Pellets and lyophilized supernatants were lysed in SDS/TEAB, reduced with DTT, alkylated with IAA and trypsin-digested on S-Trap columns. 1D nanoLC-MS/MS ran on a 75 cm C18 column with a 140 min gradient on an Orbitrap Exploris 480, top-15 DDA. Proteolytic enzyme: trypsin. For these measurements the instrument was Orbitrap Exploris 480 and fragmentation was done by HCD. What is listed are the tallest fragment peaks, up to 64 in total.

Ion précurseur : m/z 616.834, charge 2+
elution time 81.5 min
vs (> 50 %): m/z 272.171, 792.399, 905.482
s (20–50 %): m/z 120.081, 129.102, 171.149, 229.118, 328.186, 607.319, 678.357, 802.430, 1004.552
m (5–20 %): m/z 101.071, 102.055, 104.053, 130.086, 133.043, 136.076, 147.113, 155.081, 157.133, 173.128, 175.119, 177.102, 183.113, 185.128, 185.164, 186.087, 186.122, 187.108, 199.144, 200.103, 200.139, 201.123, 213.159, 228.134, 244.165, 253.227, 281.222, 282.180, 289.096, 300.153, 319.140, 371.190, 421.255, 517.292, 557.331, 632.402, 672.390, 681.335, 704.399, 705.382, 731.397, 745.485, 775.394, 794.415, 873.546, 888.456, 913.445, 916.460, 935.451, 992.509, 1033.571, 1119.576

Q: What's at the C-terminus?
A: R = arginine.

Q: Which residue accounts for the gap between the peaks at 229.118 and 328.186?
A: The step is 99.068; valine (V) has residue mass 99.068 and matches it.

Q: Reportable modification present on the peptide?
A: Nope.

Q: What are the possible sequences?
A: LDVLNAGEFVR
Confidence: 99%

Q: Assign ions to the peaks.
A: 102.055 is immonium E, 120.081 is immonium F, 175.119 is y1, 185.164 is int VL-28, 186.087 is int NA, 200.139 is int LN-28, 201.123 is a2, 213.159 is int VL, 228.134 is int LN, 229.118 is b2, 328.186 is b3, 421.255 is y3, 607.319 is y5, 678.357 is y6, 792.399 is y7, 888.456 is y8-17, 905.482 is y8, 1004.552 is y9, 1119.576 is y10

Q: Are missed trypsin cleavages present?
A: No missed sites.

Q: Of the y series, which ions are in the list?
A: y1, y3, y5, y6, y7, y8, y9 and y10.

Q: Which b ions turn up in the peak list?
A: b2 and b3.